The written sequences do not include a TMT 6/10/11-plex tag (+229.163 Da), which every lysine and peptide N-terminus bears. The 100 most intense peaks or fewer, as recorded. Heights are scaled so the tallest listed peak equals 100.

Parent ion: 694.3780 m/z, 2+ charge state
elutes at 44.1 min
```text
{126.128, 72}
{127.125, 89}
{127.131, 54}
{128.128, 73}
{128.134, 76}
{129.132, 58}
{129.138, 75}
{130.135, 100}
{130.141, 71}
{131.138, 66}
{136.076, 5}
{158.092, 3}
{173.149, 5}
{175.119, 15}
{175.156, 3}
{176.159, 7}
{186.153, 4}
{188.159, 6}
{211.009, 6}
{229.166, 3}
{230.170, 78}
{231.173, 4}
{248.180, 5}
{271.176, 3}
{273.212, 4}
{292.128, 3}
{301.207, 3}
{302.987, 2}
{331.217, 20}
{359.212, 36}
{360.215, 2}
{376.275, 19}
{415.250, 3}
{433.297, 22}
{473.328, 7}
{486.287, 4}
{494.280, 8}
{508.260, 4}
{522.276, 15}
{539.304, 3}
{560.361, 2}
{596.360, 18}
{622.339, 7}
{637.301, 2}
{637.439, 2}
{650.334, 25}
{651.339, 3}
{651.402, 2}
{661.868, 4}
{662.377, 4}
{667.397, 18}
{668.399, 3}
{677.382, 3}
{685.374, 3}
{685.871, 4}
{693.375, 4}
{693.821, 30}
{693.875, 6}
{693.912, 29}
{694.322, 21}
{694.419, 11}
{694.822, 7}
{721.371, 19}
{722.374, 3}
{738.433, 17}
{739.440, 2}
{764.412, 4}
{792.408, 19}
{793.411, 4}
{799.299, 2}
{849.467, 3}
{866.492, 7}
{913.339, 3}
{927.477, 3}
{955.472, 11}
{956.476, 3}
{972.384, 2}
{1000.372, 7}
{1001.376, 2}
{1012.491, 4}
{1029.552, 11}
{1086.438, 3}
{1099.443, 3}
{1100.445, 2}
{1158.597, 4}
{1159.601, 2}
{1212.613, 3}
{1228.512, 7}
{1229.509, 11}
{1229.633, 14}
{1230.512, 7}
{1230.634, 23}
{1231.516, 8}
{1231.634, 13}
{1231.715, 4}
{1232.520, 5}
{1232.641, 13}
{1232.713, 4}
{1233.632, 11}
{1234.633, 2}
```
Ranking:
  EYQAAYGK (99%)
Modifications: only the fixed ones
Elemental formula: C58[13C]8H100N12[15N]2O18
Monoisotopic mass: 1386.7549 Da
Matched intensity: 75%
Bond coverage: 7 of 7
Protein's organism: Equus caballus
Neutral mass: 1386.741 Da
Residues the ladder does not order: none
Ions assigned:
* 126.128 = reporter
* 127.125 = reporter
* 127.131 = reporter
* 128.128 = reporter
* 128.134 = reporter
* 129.132 = reporter
* 129.138 = reporter
* 130.135 = reporter
* 130.141 = reporter
* 131.138 = reporter
* 136.076 = imm(Y)
* 230.170 = intact tag
* 231.173 = intact tag 13C
* 292.128 = YQ internal
* 331.217 = a1
* 359.212 = b1
* 360.215 = b1 13C
* 376.275 = y1
* 433.297 = y2
* 494.280 = a2
* 522.276 = b2
* 596.360 = y3
* 622.339 = a3
* 650.334 = b3
* 651.339 = b3 13C
* 667.397 = y4
* 668.399 = y4 13C
* 685.374 = parent-H2O²⁺
* 685.871 = parent-NH3²⁺
* 693.375 = a4
* 721.371 = b4
* 722.374 = b4 13C
* 738.433 = y5
* 739.440 = y5 13C
* 764.412 = a5
* 792.408 = b5
* 793.411 = b5 13C
* 849.467 = y6-NH3
* 866.492 = y6
* 927.477 = a6
* 955.472 = b6
* 956.476 = b6 13C
* 1012.491 = b7
* 1029.552 = y7

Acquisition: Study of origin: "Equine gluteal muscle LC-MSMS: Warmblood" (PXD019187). The sample derives from Equus caballus. The peptides result from digestion with trypsin. Spectra from Q Exactive HF.